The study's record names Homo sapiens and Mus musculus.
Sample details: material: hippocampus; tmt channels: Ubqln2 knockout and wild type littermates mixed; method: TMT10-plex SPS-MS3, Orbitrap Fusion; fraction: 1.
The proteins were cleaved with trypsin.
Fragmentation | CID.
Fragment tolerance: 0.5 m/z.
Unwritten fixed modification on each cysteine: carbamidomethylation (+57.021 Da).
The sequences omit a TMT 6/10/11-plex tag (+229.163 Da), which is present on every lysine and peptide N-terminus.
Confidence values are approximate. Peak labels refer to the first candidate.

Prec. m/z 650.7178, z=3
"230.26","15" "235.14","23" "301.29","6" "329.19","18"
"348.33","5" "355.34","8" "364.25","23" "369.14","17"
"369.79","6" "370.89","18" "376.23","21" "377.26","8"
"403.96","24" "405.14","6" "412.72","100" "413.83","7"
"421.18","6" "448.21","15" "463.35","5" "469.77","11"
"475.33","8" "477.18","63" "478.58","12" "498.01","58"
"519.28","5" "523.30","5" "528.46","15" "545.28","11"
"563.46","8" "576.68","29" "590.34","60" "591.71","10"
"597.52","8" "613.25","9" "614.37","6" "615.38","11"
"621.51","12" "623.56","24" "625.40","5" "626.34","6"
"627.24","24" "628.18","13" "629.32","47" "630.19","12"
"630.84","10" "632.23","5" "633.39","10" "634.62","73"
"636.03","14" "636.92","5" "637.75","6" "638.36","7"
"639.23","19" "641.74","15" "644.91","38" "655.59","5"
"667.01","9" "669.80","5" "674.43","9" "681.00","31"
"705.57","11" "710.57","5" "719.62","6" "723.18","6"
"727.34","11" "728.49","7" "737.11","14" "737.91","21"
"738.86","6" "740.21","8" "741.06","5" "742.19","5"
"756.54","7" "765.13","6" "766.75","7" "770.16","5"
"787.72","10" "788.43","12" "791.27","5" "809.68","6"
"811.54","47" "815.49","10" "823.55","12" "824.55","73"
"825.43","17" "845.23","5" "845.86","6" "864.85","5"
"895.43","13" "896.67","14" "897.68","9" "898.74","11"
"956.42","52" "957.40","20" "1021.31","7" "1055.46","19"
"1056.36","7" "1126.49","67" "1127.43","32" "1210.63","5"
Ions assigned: 376.23 = y(1) | 477.18 = y(2) | 590.34 = y(3) | 727.34 = y(4) | 364.25 = y(4)^2 | 824.55 = y(5) | 412.72 = y(5)^2 | 895.43 = y(6) | 448.21 = y(6)^2 | 498.01 = y(7)^2 | 1210.63 = y(9) | 811.54 = y(13)^2 | 329.19 = b(1) | 627.24 = b(4) | 740.21 = b(5) | 956.42 = b(7) | 478.58 = b(7)^2 | 1055.46 = b(8) | 528.46 = b(8)^2 | 1126.49 = b(9) | 681.00 = b(11)^2 | 787.72 = b(13)^2 | 469.77 = b(7)-18^2 | 519.28 = b(8)-18^2 | 644.91 = precursor-18^3 | 377.26 = y(1) 13C | 741.06 = b(5) 13C | 825.43 = y(5) 13C | 957.40 = b(7) 13C | 1056.36 = b(8) 13C | 1127.43 = b(9) 13C
Proposed peptide: VPSNITDVAPHLTK (prob. 0.99)
Theoretical neutral mass: 1949.1352 Da; Mass error: -1.8 ppm; Bond coverage: 10 of 13; Order taken from the database: P2-N4, T6-D7